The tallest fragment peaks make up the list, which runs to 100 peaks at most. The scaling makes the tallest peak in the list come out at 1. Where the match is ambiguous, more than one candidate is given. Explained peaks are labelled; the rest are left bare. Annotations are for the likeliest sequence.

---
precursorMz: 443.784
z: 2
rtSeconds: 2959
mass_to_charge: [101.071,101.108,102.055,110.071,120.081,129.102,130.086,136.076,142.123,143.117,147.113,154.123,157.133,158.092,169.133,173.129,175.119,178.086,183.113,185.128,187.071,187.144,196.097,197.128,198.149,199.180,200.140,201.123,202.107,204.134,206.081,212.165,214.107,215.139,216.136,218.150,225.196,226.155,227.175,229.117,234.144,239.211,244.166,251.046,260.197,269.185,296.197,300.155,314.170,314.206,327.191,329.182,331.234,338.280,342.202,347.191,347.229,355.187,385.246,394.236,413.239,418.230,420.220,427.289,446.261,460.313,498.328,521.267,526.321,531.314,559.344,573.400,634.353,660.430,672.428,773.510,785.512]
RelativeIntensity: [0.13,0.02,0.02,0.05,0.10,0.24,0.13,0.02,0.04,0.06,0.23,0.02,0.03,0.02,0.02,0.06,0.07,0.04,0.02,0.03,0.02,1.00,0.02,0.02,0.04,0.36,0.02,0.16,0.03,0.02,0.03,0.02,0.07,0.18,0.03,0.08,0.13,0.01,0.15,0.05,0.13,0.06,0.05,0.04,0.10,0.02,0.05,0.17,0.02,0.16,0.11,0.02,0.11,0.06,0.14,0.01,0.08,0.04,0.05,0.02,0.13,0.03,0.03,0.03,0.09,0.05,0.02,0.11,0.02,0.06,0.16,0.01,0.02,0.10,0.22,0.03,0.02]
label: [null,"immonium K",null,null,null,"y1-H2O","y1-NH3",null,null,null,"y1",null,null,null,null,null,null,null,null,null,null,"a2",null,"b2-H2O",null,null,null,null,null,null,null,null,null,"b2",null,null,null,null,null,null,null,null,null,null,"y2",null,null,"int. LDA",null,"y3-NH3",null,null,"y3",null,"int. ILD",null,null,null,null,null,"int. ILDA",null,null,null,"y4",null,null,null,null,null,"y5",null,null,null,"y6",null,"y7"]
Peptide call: TLILDALK
Est. probability: 0.99
Molecular formula: C41H75N9O12
Calculated mass: 885.5535 Da
Precursor neutral mass: 885.553 Da
Looks chimeric with: LLSILLSK (2+), giving 227.175 b2; 234.144 y2; 347.229 y3; 427.289 b4; 460.313 y4; 573.400 y5; 660.430 y6; 773.510 y7

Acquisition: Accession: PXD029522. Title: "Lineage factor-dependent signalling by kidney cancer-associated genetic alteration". Sample origin: Homo sapiens. Experimental condition: material: cells; health: clear cell renal cell carcinoma; treatment: anti-PAX8 pull-down. Enzyme: trypsin. Acquisition details: instrument Q Exactive, fragmentation HCD.